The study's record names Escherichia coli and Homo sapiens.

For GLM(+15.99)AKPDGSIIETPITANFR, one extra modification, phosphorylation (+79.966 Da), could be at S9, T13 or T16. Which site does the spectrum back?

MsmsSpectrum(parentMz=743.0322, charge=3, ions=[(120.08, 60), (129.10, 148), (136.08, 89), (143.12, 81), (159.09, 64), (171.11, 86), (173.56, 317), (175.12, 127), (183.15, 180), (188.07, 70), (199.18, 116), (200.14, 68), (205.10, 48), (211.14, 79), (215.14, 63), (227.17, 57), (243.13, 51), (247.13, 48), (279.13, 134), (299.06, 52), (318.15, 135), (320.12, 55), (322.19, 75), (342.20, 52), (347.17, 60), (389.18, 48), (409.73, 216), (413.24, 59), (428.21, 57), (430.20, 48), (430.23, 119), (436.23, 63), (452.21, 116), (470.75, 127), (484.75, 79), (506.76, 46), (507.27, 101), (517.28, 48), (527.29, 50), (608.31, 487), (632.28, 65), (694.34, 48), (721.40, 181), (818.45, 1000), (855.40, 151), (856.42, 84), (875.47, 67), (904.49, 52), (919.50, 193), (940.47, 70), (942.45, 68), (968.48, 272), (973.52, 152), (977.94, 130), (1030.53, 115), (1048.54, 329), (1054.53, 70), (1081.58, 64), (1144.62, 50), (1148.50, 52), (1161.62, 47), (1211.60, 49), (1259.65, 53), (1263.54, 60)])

The location is S9: GLM(+15.99)AKPDGS(+79.97)IIETPITANFR. Agreement with y8 at 919.50, y9 at 1048.54 and y10 at 1161.62 is found for S9 but not for T13. There is a fit between y5 at 608.31, y7 at 818.45 and y9 at 1048.54 and S9, and none between y5 at 608.31, y7 at 818.45 and y9 at 1048.54 and T16.

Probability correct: 0.99
Assigned peaks:
| m/z | ion |
|---|---|
| 120.08 | immonium F |
| 143.12 | a2 |
| 171.11 | b2 |
| 175.12 | y1 |
| 183.15 | int(PI-CO) |
| 199.18 | int(II-CO) |
| 200.14 | int(AK) |
| 211.14 | int(PI) |
| 215.14 | int(IT) |
| 227.17 | int(II) |
| 243.13 | int(IE) |
| 318.15 | b3 |
| 322.19 | y2 |
| 347.17 | int(M(+15.99)AK) |
| 389.18 | b4 |
| 409.73 | y7++ |
| 413.24 | int(TPIT) |
| 428.21 | b9-H3PO4++ |
| 436.23 | y3 |
| 484.75 | b10-H3PO4++ |
| 507.27 | y4 |
| 517.28 | b5 |
| 608.31 | y5 |
| 721.40 | y6 |
| 818.45 | y7 |
| 855.40 | b9-H3PO4 |
| 856.42 | b9-H3PO4 M+1 |
| 919.50 | y8 |
| 968.48 | b10-H3PO4 |
| 1030.53 | y9-H2O |
| 1048.54 | y9 |
| 1081.58 | b11-H3PO4 |
| 1161.62 | y10 |